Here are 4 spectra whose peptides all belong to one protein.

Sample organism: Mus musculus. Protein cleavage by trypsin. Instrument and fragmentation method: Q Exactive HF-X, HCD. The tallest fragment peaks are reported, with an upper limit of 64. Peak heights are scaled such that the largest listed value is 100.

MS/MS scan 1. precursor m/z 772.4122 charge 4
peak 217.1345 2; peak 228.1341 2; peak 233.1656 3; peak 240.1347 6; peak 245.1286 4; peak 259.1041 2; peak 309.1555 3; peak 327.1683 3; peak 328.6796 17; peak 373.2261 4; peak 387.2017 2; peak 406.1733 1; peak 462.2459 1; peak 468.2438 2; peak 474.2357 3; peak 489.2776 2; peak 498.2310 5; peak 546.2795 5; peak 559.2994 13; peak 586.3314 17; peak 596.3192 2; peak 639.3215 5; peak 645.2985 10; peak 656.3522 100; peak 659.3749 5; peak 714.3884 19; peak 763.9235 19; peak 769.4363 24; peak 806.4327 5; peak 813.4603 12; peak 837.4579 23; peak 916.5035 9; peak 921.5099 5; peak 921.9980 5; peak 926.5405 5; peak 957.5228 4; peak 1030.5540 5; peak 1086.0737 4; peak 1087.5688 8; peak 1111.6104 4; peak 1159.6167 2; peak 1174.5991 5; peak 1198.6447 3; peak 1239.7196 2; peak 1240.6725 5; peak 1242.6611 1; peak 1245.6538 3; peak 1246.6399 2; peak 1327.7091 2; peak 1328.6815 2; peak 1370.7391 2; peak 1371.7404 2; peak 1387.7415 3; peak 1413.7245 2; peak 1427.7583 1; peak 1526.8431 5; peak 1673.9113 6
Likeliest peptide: GTKPFKPLEQLMGVFPAASGNFLPPTWR (0.99)
Explained peaks:
656.3522  y5
769.4363  y6
837.4579  b15 2+
763.9235  b14 2+
714.3884  b13 2+
328.6796  y5 2+
559.2994  y4
916.5035  y7
1087.5688  y9
240.1347  int. PAA
1673.9113  b15
1030.5540  y8
1174.5991  y10
498.2310  int. PAASGN
639.3215  y5-NH3
921.5099  b17 2+
1526.8431  b14
245.1286  int. PF
373.2261  int. KPF
1086.0737  b21 2+
327.1683  int. PAAS
1159.6167  b22 2+
387.2017  int. FPAA
217.1345  int. PF-CO
259.1041  int. SGN
468.2438  int. PLEQ
1371.7404  b12 M+1
1239.7196  b11
1413.7245  y13
1370.7391  b12
406.1733  int. SGNF
1427.7583  b13
462.2459  y3

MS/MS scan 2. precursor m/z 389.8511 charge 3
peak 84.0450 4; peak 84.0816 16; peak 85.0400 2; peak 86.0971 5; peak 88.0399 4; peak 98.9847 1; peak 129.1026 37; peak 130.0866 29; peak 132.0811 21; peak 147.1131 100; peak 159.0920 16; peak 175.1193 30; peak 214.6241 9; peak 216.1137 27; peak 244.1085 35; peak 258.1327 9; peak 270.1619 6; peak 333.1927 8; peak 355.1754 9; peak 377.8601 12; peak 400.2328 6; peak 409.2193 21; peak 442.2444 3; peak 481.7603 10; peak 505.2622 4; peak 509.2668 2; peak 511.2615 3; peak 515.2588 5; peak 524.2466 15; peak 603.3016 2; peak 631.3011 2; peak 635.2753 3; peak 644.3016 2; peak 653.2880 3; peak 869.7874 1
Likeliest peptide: RKDDEDSFR (0.99)
Explained peaks:
175.1193  y1
409.2193  y3
84.0816  imm. K-NH3
524.2466  y4
258.1327  b4 2+
400.2328  b3
515.2588  b4
88.0399  imm. D
84.0450  imm. E-H2O
653.2880  y5
635.2753  y5-H2O
644.3016  b5

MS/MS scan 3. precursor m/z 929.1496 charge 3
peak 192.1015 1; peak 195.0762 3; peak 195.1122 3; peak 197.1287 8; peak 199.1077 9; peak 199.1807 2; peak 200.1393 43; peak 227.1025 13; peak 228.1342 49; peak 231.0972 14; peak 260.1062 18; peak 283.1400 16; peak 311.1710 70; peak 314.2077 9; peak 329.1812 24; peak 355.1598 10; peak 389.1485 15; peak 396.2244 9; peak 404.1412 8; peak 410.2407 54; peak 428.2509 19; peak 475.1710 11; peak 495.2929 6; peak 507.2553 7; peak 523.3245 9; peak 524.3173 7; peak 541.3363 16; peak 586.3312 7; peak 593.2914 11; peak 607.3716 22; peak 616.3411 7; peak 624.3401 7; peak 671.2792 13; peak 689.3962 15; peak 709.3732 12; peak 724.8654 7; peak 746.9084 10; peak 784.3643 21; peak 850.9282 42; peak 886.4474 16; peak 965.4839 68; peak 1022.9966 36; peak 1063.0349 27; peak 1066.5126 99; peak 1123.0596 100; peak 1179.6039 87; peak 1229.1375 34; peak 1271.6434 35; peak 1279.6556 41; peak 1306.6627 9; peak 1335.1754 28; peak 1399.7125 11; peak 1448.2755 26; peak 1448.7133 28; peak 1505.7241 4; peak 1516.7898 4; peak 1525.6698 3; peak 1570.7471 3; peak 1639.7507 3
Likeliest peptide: NLTVILSDASAPGEGEHKIMDYIRR (0.99)
Explained peaks:
1123.0596  y20 2+
1066.5126  y19 2+
1179.6039  y21 2+
311.1710  b3-H2O
965.4839  y17 2+
410.2407  b4-H2O
228.1342  b2
200.1393  a2
850.9282  y14 2+
1279.6556  y23 2+
1022.9966  y18 2+
1229.1375  y22 2+
329.1812  b3
607.3716  y4
428.2509  b4
541.3363  b5
886.4474  y15 2+
709.3732  y11 2+
1399.7125  y11-H2O
355.1598  int. APGE
314.2077  int. LTV
523.3245  b5-H2O
616.3411  y9 2+

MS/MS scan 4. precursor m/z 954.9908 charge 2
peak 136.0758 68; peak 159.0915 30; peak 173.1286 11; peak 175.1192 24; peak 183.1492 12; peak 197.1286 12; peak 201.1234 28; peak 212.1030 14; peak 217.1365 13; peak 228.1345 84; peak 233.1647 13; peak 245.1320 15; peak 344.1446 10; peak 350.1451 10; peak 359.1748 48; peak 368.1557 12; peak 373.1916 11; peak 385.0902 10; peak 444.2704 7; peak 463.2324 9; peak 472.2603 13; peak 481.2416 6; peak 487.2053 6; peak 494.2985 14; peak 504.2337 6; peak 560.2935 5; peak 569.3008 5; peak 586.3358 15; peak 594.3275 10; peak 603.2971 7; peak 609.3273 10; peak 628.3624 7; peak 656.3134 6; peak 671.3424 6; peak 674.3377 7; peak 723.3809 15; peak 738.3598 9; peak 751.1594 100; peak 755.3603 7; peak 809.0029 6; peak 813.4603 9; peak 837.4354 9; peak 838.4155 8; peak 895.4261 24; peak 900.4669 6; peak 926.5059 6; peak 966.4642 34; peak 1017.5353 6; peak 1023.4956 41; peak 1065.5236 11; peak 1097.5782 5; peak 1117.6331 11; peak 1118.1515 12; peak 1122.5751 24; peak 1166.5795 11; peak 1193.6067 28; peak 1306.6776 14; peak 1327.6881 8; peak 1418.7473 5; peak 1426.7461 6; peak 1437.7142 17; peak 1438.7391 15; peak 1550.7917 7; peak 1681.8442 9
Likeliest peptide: VQMIMLAVGEVEDSIFK (0.99)
Explained peaks:
228.1345  b2
359.1748  b3
1023.4956  y9
966.4642  y8
1193.6067  y11
1122.5751  y10
1437.7142  y13
1306.6776  y12
494.2985  y4
472.2603  b4
373.1916  int. QMI
344.1446  int. VED
609.3273  y5
837.4354  y7
738.3598  y6
1681.8442  y15
1550.7917  y14
603.2971  b5
504.2337  int. QMIM

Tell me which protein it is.
5'-3' exoribonuclease 2 (Xrn2, Q9DBR1).

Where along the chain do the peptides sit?
NLTVILSDASAPGEGEHKIMDYIRR (190-214), VQMIMLAVGEVEDSIFK (389-405), RKDDEDSFR (407-415), GTKPFKPLEQLMGVFPAASGNFLPPTWR (588-615).

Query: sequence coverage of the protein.
8% of the sequence (79 out of 951 residues).